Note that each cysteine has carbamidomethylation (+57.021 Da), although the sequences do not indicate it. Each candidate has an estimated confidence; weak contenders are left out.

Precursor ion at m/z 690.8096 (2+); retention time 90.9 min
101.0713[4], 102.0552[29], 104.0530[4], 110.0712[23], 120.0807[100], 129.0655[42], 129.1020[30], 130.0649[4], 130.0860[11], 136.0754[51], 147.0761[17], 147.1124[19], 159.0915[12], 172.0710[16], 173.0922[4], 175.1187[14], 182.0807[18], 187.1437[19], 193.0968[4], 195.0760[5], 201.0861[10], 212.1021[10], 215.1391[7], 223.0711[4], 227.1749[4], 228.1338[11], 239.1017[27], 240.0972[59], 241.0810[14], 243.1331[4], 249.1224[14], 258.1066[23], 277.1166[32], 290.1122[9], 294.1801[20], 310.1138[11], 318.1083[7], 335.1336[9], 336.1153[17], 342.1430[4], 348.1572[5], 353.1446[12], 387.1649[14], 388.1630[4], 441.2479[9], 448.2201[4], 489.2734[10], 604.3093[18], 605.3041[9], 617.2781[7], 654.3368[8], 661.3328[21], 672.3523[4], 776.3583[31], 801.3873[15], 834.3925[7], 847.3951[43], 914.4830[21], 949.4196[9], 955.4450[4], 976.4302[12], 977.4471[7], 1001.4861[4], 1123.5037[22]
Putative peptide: EQFEAN[+0.9840]GYFFK
Chance of being right: 99%
Explained intensity: 60%
Cleavages seen: 9 of 10
Source protein: Inactive histone-lysine N-methyltransferase 2E (KMT2E, Q8IZD2)
Organism: Homo sapiens
Residues the ladder does not order: E1-Q2
Ion assignments:
mz,ion
147.1124,y1+
294.1801,y2+
441.2479,y3+
604.3093,y4+
661.3328,y5+
776.3583,y6+
847.3951,y7+
976.4302,y8+
1123.5037,y9+
258.1066,b2+
129.1020,y1-H2O+
130.0860,y1-NH3+
617.2781,y10-H2O++
240.0972,b2-H2O+
241.0810,b2-NH3+
387.1649,b3-H2O+
102.0552,a1+
173.0922,int EA-CO
201.0861,int EA
249.1224,int FE-CO
277.1166,int FE
336.1153,int N[+0.9840]GY
101.0713,imm. Q
120.0807,imm. F
136.0754,imm. Y

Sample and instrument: Sample species: Homo sapiens. Sample details: strain: K562; treatment: none (nuclear proteome); extract: nuclear extract, FASP digest; method: label-free, SAX fractionation; fraction: SAX pH 3. Protease for the digest: trypsin. MS/MS fragmentation: HCD.